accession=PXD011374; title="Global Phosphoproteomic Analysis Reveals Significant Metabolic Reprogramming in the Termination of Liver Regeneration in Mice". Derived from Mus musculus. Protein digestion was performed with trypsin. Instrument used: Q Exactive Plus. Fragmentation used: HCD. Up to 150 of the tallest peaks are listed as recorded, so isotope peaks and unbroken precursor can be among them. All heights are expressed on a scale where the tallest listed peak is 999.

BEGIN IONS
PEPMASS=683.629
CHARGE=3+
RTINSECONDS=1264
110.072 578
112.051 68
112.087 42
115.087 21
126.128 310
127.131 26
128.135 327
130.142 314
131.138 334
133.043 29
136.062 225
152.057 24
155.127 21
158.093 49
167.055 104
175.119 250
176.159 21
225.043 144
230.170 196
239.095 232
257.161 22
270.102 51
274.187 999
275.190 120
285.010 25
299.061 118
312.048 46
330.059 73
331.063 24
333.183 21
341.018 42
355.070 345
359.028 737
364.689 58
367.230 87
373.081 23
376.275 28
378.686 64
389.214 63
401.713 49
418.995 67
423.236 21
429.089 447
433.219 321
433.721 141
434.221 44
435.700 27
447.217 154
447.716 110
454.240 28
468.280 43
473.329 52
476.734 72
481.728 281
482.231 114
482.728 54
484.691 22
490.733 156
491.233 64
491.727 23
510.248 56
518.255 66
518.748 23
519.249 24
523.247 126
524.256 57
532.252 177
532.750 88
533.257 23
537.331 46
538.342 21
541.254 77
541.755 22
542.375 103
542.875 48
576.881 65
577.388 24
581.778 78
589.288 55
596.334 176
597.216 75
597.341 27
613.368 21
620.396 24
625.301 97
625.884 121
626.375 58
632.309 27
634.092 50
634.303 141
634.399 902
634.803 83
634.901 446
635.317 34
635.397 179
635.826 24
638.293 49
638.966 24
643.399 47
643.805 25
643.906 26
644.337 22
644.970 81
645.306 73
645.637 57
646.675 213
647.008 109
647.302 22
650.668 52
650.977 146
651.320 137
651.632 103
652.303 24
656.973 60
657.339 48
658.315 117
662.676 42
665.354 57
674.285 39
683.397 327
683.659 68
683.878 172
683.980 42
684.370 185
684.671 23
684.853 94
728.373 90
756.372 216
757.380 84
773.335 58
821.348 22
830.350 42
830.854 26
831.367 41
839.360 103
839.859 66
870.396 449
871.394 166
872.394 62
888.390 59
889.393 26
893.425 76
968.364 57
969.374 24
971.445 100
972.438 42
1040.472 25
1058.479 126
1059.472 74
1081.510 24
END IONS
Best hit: (tmt)-HTQC(cam)HSTPDS(ph)AEDVR
Estimated probability: 99%
Modified residues: a TMT 6/10/11-plex tag on the N-terminus, carbamidomethylation on C4 and phosphorylation on S10 | Chemical formula: C76[13C]4H127N25[15N]O33PS | Monoisotopic mass: 2047.8622 Da | Intensity explained: 45% | Organism: Mus musculus | Termini: one end was not made by the enzyme | Residues the ladder does not order: P8-D9
Peak assignments:
274.187,y(2)
110.072,imm. H
870.396,y(8)-H3PO4
131.138,tag reporter
128.135,tag reporter
130.142,tag reporter
126.128,tag reporter
481.728,b(6)-H2O^2+
175.119,y(1)
756.372,b(4)
230.170,cleaved tag
532.252,b(7)-H2O^2+
596.334,b(3)
871.394,y(8)-H3PO4 isotope
490.733,b(6)^2+
447.217,b(5)^2+
650.977,p-H3PO4^3+
1058.479,y(10)-H3PO4
275.190,y(2) isotope
658.315,y(6)-H3PO4
482.231,b(6)-H2O^2+ isotope
447.716,b(5)^2+ isotope
839.360,b(13)-H3PO4^2+
971.445,y(9)-H3PO4
728.373,a(4)
532.750,b(7)-H2O^2+ isotope
367.230,b(1)
757.380,b(4) isotope
541.254,b(7)^2+
893.425,b(5)
839.859,b(13)-H3PO4^2+ isotope
518.255,y(4)
491.233,b(6)^2+ isotope
378.686,b(4)^2+
389.214,y(3)
872.394,y(8)-H3PO4 2nd isotope
773.335,y(7)-H3PO4
968.364,y(8)
589.288,y(5)
482.728,b(6)-H2O^2+ 2nd isotope
638.293,b(9)-H2O^2+
158.093,y(1)-NH3
468.280,b(2)
112.087,imm. R-NH3
133.043,imm. C(cam)
597.341,b(3) isotope
435.700,y(8)-H3PO4^2+
127.131,tag reporter
1081.510,b(7)
969.374,y(8) isotope
533.257,b(7)-H2O^2+ 2nd isotope
257.161,y(2)-NH3
484.691,y(8)^2+
541.755,b(7)^2+ isotope
647.302,b(9)^2+